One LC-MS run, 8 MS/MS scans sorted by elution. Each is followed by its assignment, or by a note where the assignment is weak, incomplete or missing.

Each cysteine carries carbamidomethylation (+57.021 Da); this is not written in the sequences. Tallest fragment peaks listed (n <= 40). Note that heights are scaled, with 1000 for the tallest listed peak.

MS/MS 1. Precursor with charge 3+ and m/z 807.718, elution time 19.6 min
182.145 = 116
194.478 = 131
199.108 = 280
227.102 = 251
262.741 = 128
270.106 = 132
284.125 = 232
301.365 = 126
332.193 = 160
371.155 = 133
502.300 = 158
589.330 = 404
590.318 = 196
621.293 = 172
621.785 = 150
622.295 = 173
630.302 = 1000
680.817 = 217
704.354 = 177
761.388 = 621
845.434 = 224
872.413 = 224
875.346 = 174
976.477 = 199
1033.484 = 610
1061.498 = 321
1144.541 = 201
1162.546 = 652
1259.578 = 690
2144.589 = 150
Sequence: KKEESTAASETPEGSQGDSK[+42.0106]NAK
P(correct): 99%
Not ruled out: none close
PTMs: acetylation on K20; Molecular formula: C97H161N29O43; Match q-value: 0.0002
Fragment assignments:
182.145 = 116 <?>
194.478 = 131 <?>
199.108 = 280 <internal-TP>
227.102 = 251 <internal-PE>
262.741 = 128 <?>
270.106 = 132 <?>
284.125 = 232 <internal-PEG>
301.365 = 126 <?>
332.193 = 160 <y3>
371.155 = 133 <internal-PEGS>
502.300 = 158 <y4>
589.330 = 404 <y5>
590.318 = 196 <?>
621.293 = 172 <b12-H2O 2+>
621.785 = 150 <b12-NH3 2+>
622.295 = 173 <?>
630.302 = 1000 <b12 2+>
680.817 = 217 <y13 2+>
704.354 = 177 <y6>
761.388 = 621 <y7>
845.434 = 224 <b8>
872.413 = 224 <y8-NH3>
875.346 = 174 <?>
976.477 = 199 <y9>
1033.484 = 610 <y10>
1061.498 = 321 <b10>
1144.541 = 201 <b11-H2O>
1162.546 = 652 <b11>
1259.578 = 690 <y12>
2144.589 = 150 <?>

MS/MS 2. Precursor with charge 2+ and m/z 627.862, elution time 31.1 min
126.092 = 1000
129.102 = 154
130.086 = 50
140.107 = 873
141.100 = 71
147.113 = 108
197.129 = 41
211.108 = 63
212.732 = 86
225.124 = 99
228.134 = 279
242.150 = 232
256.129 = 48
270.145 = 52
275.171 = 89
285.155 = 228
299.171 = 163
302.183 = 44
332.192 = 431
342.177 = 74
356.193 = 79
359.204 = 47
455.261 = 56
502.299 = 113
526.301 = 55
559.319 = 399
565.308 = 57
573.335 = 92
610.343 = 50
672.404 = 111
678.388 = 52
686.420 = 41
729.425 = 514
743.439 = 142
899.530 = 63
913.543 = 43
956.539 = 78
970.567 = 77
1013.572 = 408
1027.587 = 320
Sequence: QINRK[+42.0106]TPVEK
P(correct): 85%
Not ruled out: QINK[+42.0106]RTPVEK, probability 15%
The peaks leave doubt about the order of one residue pair.
PTMs: acetylation on K5; Molecular formula: C54H95N17O17; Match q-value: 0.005
Fragment assignments, taking the likeliest candidate:
126.092 = 1000 <imm. K(ac)-NH3>
129.102 = 154 <y1-H2O>
130.086 = 50 <y1-NH3>
140.107 = 873 <?>
141.100 = 71 <?>
147.113 = 108 <y1>
197.129 = 41 <?>
211.108 = 63 <?>
212.732 = 86 <?>
225.124 = 99 <b2-NH3>
228.134 = 279 <?>
242.150 = 232 <b2>
256.129 = 48 <?>
270.145 = 52 <?>
275.171 = 89 <?>
285.155 = 228 <?>
299.171 = 163 <?>
302.183 = 44 <?>
332.192 = 431 <?>
342.177 = 74 <?>
356.193 = 79 <b3>
359.204 = 47 <?>
455.261 = 56 <?>
502.299 = 113 <?>
526.301 = 55 <?>
559.319 = 399 <?>
565.308 = 57 <?>
573.335 = 92 <?>
610.343 = 50 <?>
672.404 = 111 <?>
678.388 = 52 <?>
686.420 = 41 <?>
729.425 = 514 <?>
743.439 = 142 <?>
899.530 = 63 <y7>
913.543 = 43 <?>
956.539 = 78 <?>
970.567 = 77 <?>
1013.572 = 408 <y8>
1027.587 = 320 <?>

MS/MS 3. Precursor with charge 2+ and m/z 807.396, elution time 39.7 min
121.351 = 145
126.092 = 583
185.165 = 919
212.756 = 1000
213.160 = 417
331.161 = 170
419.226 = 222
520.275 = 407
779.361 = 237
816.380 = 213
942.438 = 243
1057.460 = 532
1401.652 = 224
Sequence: IVSSK[+42.0106]DYCVTANSK
P(correct): 90%
Not ruled out: none close
PTMs: acetylation on K5; Molecular formula: C68H112N18O25S; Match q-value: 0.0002
Fragment assignments:
121.351 = 145 <?>
126.092 = 583 <imm. K(ac)-NH3>
185.165 = 919 <a2>
212.756 = 1000 <?>
213.160 = 417 <b2>
331.161 = 170 <y3-NH3>
419.226 = 222 <y4>
520.275 = 407 <y5>
779.361 = 237 <?>
816.380 = 213 <?>
942.438 = 243 <y8>
1057.460 = 532 <y9>
1401.652 = 224 <y12>

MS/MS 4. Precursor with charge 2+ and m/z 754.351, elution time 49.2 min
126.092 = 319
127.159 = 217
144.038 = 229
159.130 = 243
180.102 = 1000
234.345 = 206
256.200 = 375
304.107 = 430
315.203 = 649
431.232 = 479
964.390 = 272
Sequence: LM[+15.9949]K[+42.0106]ICMNEDPAK
P(correct): 85%
Not ruled out: [+42.0106]-LM[+15.9949]KICMNEDPAK, probability 5%
The fragments leave the site open.
PTMs: oxidation on M2 and acetylation on K3; Molecular formula: C62H106N16O21S3; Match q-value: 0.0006
Fragment assignments, taking the likeliest candidate:
126.092 = 319 <imm. K(ac)-NH3>
127.159 = 217 <?>
144.038 = 229 <?>
159.130 = 243 <?>
180.102 = 1000 <?>
234.345 = 206 <?>
256.200 = 375 <?>
304.107 = 430 <?>
315.203 = 649 <y3>
431.232 = 479 <b3>
964.390 = 272 <y8>

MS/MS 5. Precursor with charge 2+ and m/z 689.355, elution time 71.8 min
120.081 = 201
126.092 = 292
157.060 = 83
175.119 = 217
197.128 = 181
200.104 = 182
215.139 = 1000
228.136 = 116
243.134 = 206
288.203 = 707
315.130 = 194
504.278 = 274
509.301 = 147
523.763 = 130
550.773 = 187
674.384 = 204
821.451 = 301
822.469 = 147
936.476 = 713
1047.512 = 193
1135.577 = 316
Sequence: EIAQDFK[+42.0106]TDLR
P(correct): 99%
Not ruled out: none close
PTMs: acetylation on K7; Molecular formula: C60H96N16O21; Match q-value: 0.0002
Fragment assignments:
120.081 = 201 <imm. F>
126.092 = 292 <imm. K(ac)-NH3>
157.060 = 83 <?>
175.119 = 217 <y1>
197.128 = 181 <?>
200.104 = 182 <internal-AQ>
215.139 = 1000 <a2>
228.136 = 116 <?>
243.134 = 206 <b2>
288.203 = 707 <y2>
315.130 = 194 <internal-AQD>
504.278 = 274 <y4>
509.301 = 147 <?>
523.763 = 130 <y8-H2O 2+>
550.773 = 187 <?>
674.384 = 204 <y5>
821.451 = 301 <y6>
822.469 = 147 <?>
936.476 = 713 <y7>
1047.512 = 193 <y8-NH3>
1135.577 = 316 <y9>

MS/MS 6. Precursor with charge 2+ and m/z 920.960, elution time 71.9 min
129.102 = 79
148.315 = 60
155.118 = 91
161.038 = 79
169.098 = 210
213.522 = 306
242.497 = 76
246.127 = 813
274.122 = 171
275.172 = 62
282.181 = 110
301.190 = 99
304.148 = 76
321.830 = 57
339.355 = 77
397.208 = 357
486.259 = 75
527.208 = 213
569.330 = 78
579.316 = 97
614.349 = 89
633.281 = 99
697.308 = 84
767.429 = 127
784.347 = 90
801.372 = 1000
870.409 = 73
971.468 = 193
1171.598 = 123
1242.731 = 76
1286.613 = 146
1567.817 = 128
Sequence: CIPALDSLK[+42.0106]PANEDQK
P(correct): 90%
Not ruled out: none close
PTMs: acetylation on K9; Molecular formula: C78H129N21O28S; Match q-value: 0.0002
Fragment assignments:
129.102 = 79 <y1-H2O>
148.315 = 60 <?>
155.118 = 91 <?>
161.038 = 79 <?>
169.098 = 210 <internal-PA>
213.522 = 306 <?>
242.497 = 76 <?>
246.127 = 813 <a2>
274.122 = 171 <b2>
275.172 = 62 <y2>
282.181 = 110 <internal-IPA>
301.190 = 99 <?>
304.148 = 76 <?>
321.830 = 57 <?>
339.355 = 77 <?>
397.208 = 357 <internal-PALD>
486.259 = 75 <internal-DSLK[+42.0106]>
527.208 = 213 <internal-PANED>
569.330 = 78 <?>
579.316 = 97 <?>
614.349 = 89 <?>
633.281 = 99 <y5>
697.308 = 84 <?>
767.429 = 127 <?>
784.347 = 90 <y7-NH3>
801.372 = 1000 <y7>
870.409 = 73 <?>
971.468 = 193 <y8>
1171.598 = 123 <y10>
1242.731 = 76 <?>
1286.613 = 146 <y11>
1567.817 = 128 <y14>

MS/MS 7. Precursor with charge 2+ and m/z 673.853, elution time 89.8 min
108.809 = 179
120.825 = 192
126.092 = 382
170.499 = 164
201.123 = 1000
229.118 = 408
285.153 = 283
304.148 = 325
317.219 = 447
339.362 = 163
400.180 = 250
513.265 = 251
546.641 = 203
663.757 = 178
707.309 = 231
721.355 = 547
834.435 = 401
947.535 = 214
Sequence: DIGNIISDAMK[+42.0106]K
P(correct): 75%
Not ruled out: DIGNIISDAMKK[+42.0106], probability 15%
The fragments leave the site open.
Fragment assignments, taking the likeliest candidate:
108.809 = 179 <?>
120.825 = 192 <?>
126.092 = 382 <imm. K(ac)-NH3>
170.499 = 164 <?>
201.123 = 1000 <a2>
229.118 = 408 <b2>
285.153 = 283 <internal-IGN>
304.148 = 325 <?>
317.219 = 447 <y2>
339.362 = 163 <?>
400.180 = 250 <b4>
513.265 = 251 <b5>
546.641 = 203 <?>
663.757 = 178 <?>
707.309 = 231 <?>
721.355 = 547 <y6>
834.435 = 401 <y7>
947.535 = 214 <y8>

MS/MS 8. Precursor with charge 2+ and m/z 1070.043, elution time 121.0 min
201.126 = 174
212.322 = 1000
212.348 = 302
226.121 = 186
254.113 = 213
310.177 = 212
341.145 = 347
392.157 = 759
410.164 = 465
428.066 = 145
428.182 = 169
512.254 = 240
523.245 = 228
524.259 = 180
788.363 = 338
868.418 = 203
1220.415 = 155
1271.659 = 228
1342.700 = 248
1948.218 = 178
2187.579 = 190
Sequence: [-17.0265]-QAASSLQQASLK[+42.0106]LFEMAYK
P(correct): 90%
Not ruled out: none close
PTMs: cyclisation to pyroglutamate on the N-terminus and acetylation on K12; Molecular formula: C96H151N23O30S; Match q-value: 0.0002
Fragment assignments:
201.126 = 174 <?>
212.322 = 1000 <?>
212.348 = 302 <?>
226.121 = 186 <a3>
254.113 = 213 <b3>
310.177 = 212 <y2>
341.145 = 347 <b4>
392.157 = 759 <?>
410.164 = 465 <b5-H2O>
428.066 = 145 <?>
428.182 = 169 <b5>
512.254 = 240 <y4>
523.245 = 228 <b6-H2O>
524.259 = 180 <?>
788.363 = 338 <y6>
868.418 = 203 <b9>
1220.415 = 155 <?>
1271.659 = 228 <y10>
1342.700 = 248 <y11>
1948.218 = 178 <?>
2187.579 = 190 <?>

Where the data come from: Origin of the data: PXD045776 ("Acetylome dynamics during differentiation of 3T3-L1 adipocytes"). The sample under study is from Mus musculus. Urea lysis, reduction, alkylation, trypsin digestion; acetyl-lysine peptide immunoaffinity enrichment (PTMScan kit); label-free nano-LC (C18, 170 min gradient) on Q Exactive HF, positive mode, data-dependent top 10 acquisition. The sample: strain: 3T3-L1; material: differentiating adipocyte cells; extract: acetyl-lysine peptide immunoaffinity enrichment. The digest was prepared with trypsin. Measured on Q Exactive HF.